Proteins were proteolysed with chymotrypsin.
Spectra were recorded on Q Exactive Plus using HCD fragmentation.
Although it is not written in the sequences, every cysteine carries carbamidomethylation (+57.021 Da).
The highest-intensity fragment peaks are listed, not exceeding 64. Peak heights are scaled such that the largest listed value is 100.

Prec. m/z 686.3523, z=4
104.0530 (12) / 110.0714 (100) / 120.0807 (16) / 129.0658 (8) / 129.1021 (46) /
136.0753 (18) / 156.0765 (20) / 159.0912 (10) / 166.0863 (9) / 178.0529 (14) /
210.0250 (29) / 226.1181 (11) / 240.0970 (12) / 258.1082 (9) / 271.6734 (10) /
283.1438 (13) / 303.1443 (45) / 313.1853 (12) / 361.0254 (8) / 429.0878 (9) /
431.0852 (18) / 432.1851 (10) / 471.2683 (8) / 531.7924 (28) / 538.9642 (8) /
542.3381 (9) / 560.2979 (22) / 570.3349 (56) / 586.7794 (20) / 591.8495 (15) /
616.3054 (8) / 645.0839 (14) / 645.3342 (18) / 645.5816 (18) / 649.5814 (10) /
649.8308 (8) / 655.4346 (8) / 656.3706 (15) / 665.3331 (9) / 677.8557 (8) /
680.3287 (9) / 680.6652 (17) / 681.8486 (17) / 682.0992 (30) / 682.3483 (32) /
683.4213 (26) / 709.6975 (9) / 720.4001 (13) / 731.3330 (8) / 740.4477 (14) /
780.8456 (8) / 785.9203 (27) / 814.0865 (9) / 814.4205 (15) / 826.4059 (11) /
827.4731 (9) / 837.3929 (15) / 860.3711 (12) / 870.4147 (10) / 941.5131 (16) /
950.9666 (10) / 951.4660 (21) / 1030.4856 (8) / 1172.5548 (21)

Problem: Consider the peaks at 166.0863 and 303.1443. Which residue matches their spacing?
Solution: Taking the difference yields 137.0580, in agreement with histidine (H), residue mass 137.0589.

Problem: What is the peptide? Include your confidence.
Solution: GRVGTVIGSNKLEQMPSKEDAIEHF
How sure: 99%

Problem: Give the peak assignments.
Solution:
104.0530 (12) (M immonium) / 110.0714 (100) (H immonium) / 120.0807 (16) (F immonium) / 129.0658 (8) (?) / 129.1021 (46) (?) /
136.0753 (18) (?) / 156.0765 (20) (?) / 159.0912 (10) (?) / 166.0863 (9) (y1) / 178.0529 (14) (?) /
210.0250 (29) (?) / 226.1181 (11) (?) / 240.0970 (12) (internal EQ-H2O) / 258.1082 (9) (internal EQ) / 271.6734 (10) (?) /
283.1438 (13) (?) / 303.1443 (45) (y2) / 313.1853 (12) (internal PSK) / 361.0254 (8) (?) / 429.0878 (9) (?) /
431.0852 (18) (?) / 432.1851 (10) (y3) / 471.2683 (8) (b5) / 531.7924 (28) (?) / 538.9642 (8) (?) /
542.3381 (9) (a6) / 560.2979 (22) (?) / 570.3349 (56) (b6) / 586.7794 (20) (y10(2+)) / 591.8495 (15) (b12(2+)) /
616.3054 (8) (y5) / 645.0839 (14) (?) / 645.3342 (18) (?) / 645.5816 (18) (?) / 649.5814 (10) (?) /
649.8308 (8) (?) / 655.4346 (8) (?) / 656.3706 (15) (b13(2+)) / 665.3331 (9) (?) / 677.8557 (8) (?) /
680.3287 (9) (?) / 680.6652 (17) (?) / 681.8486 (17) (p-H2O(4+)) / 682.0992 (30) (p-NH3(4+)) / 682.3483 (32) (p-NH3(4+) iso1) /
683.4213 (26) (b7) / 709.6975 (9) (b20(3+)) / 720.4001 (13) (b14(2+)) / 731.3330 (8) (y6) / 740.4477 (14) (?) /
780.8456 (8) (y13(2+)) / 785.9203 (27) (b15(2+)) / 814.0865 (9) (b23(3+)) / 814.4205 (15) (b23(3+) iso1) / 826.4059 (11) (?) /
827.4731 (9) (b9) / 837.3929 (15) (y14(2+)) / 860.3711 (12) (y7) / 870.4147 (10) (?) / 941.5131 (16) (b10) /
950.9666 (10) (?) / 951.4660 (21) (?) / 1030.4856 (8) (y18(2+)) / 1172.5548 (21) (y10)

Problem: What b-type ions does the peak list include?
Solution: b5, b6, b7, b9, b10, b12, b13, b14, b15, b20 and b23.

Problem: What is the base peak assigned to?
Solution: The peak at m/z 110.0714 is the ion H immonium, which here means the immonium ion of histidine.